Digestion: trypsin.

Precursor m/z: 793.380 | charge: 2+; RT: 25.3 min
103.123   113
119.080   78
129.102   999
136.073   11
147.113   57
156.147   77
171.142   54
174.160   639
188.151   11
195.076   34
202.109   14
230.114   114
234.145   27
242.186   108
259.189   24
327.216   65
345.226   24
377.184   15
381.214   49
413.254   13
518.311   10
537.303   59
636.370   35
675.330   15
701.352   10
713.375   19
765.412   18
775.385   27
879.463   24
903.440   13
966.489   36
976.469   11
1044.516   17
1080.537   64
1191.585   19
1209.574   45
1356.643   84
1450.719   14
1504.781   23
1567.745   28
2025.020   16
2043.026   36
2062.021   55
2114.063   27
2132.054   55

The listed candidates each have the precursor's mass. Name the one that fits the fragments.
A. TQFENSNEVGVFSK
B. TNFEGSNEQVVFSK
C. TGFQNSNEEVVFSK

A, sequence TQFENSNEVGVFSK.

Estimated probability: 99%
Peak labels:
147.113 y1+
234.145 y2+
381.214 y3+
537.303 y5+
636.370 y6+
765.412 y7+
879.463 y8+
966.489 y9+
1080.537 y10+
1209.574 y11+
1356.643 y12+
230.114 b2+
377.184 b3+
129.102 y1-H2O+